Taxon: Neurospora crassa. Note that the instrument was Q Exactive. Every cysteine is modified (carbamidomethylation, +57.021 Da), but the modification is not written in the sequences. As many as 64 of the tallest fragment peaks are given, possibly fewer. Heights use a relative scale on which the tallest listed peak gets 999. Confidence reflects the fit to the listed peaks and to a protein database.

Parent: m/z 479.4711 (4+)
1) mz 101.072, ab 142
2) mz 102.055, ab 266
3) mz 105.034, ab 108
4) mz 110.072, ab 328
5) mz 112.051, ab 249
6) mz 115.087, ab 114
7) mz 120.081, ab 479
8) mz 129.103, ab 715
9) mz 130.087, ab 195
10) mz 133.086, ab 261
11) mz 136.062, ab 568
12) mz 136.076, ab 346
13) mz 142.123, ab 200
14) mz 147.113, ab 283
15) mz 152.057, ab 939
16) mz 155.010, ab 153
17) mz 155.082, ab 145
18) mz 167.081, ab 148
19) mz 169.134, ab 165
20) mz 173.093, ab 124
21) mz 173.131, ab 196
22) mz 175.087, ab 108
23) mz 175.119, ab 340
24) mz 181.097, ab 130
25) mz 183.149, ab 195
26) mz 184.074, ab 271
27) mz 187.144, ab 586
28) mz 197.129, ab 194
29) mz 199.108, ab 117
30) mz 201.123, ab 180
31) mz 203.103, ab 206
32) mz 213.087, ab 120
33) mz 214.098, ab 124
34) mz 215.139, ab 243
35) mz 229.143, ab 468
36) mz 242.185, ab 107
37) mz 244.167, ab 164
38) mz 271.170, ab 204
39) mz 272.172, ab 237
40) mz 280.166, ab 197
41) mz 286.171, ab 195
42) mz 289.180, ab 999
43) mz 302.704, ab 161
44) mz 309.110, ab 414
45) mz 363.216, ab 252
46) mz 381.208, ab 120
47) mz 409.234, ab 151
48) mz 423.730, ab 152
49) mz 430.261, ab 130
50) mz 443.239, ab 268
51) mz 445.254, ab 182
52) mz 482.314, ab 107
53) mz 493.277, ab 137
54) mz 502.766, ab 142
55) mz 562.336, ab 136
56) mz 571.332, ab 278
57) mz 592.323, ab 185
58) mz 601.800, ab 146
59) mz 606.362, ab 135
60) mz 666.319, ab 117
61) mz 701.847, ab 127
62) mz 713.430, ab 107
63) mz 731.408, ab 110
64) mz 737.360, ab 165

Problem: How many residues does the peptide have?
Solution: The peptide has 16 residues.

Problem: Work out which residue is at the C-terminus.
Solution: Lysine [K].

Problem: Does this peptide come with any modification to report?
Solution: Yes (phosphorylation on T7).

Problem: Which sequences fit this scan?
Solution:
1. LTEAAET[Phospho]DDGERRPFK | confident

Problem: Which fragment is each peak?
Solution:
102.055 imm(E)
120.081 imm(F)
129.103 y1-H2O
130.087 y1-NH3
147.113 y1
187.144 a2
197.129 b2-H2O
215.139 b2
445.254 y7++
502.766 y8++
601.800 y10-H3PO4++
666.319 y11-H3PO4++
701.847 y12-H3PO4++
737.360 y13-H3PO4++

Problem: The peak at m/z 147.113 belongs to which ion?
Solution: m/z 147.113 represents y1, namely the last residue (K), charge 1+.

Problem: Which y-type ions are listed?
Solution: y1, y7 and y8.

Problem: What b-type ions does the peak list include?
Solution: b2.

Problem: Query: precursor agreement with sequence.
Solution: m/z (calc) = 479.4703; error = +1.7 ppm.